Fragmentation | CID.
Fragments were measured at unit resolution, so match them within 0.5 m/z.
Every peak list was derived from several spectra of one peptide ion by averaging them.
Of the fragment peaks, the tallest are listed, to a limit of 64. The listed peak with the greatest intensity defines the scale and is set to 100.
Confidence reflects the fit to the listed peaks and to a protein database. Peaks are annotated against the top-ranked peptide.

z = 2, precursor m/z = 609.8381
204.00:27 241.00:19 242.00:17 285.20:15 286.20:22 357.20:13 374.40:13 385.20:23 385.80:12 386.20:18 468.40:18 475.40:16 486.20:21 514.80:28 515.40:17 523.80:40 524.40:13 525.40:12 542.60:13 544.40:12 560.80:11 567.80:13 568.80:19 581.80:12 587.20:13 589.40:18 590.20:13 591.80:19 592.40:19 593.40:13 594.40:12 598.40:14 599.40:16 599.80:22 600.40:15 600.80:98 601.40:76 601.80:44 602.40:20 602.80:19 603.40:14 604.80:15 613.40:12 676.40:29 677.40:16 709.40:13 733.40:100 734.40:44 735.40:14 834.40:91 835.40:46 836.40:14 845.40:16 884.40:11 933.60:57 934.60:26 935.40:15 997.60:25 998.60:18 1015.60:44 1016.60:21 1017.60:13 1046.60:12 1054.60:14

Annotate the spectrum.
{"y2 +GK": 204.00, "y4 +GI": 374.40, "y5 +T": 475.40, "y6 +N": 589.40, "y7 +S": 676.40, "y8 +G": 733.40, "y9 +T": 834.40, "y10 +V": 933.60, "y11 +I": 1046.60, "y11^2+": 523.80, "b3 +TAI": 286.20, "b4 +V": 385.20, "b5 +T": 486.20, "b9": 845.40, "b11 +GI": 1015.60, "b10-H2O": 884.40, "b11-H2O": 997.60, "b12-H2O": 1054.60, "y4-NH3 or a4": 357.20, "precursor-H2O^2+": 600.80, "y7 M+1": 677.40, "y8 M+1": 734.40, "y9 M+1": 835.40, "y10 M+1": 934.60, "b11-H2O M+1": 998.60, "b11 M+1": 1016.60}

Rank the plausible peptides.
TAIVTGSNTGIGK (high, 99%)

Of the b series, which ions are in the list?
b3, b4, b5, b9 and b11.

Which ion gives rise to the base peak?
The ion y8 gives the peak at m/z 733.40; it corresponds to the last 8 residues (GSNTGIGK), charge 1+.

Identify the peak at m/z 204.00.
m/z 204.00 corresponds to y2, i.e. the last 2 residues (GK), charge 1+.

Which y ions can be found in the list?
y2, y4, y5, y6, y7, y8, y9, y10 and y11.